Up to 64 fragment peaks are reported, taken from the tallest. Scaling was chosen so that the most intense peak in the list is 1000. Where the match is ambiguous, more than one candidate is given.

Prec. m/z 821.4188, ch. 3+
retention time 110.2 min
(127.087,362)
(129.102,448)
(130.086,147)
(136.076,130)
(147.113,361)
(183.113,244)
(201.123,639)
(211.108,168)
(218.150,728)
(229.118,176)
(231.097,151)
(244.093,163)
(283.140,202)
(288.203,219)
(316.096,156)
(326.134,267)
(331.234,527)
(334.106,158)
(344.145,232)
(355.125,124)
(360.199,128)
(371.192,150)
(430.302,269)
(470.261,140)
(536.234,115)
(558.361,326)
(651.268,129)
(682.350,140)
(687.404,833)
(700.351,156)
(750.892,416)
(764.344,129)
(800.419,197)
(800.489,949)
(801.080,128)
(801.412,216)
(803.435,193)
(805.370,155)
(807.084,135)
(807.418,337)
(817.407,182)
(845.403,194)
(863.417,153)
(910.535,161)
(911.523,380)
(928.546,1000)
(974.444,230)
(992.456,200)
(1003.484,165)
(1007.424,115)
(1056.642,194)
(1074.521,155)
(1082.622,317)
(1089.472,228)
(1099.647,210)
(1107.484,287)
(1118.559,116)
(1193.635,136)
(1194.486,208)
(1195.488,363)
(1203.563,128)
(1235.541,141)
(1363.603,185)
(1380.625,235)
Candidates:
#1 EVDLKDYEDQQK[+43.0058]QLEQVIAK [fairly confident, 90%]
Modified residues: carbamylation on K12; Formula: C106H172N28O39; Calculated monoisotopic mass: 2461.2336 Da; Intensity explained: 65%; Protein: Fibrinogen alpha chain (FGA, P02671); Protein's organism: Homo sapiens; Residues the ladder does not order: E1-V2, L4-D6
Peak assignments: 129.102 = y1-H2O; 130.086 = y1-NH3; 136.076 = Y immonium; 147.113 = y1; 201.123 = a2; 211.108 = b2-H2O; 218.150 = y2; 229.118 = b2; 244.093 = int(DQ); 326.134 = b3-H2O; 331.234 = y3; 344.145 = b3; 371.192 = int(QLE); 430.302 = y4; 470.261 = int(LEQV); 536.234 = int(KDYE); 558.361 = y5; 687.404 = y6; 700.351 = b6; 800.419 = y13^2; 800.489 = y7; 845.403 = b7-H2O; 863.417 = b7; 910.535 = y8-H2O; 911.523 = y8-NH3; 928.546 = y8; 974.444 = b8-H2O; 992.456 = b8; 1082.622 = y9-NH3; 1089.472 = b9-H2O; 1099.647 = y9; 1107.484 = b9; 1235.541 = b10; 1363.603 = b11

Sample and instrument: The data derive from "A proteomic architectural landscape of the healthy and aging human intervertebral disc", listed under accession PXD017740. Species of origin: Homo sapiens. The sample: material: intervertebral disc; extract: 4M guanidine hydrochloride extract, tryptic peptides; fraction: high pH reversed-phase fraction 2. Proteolysis: trypsin. Mass spectrometer Orbitrap Fusion Lumos, fragmentation HCD.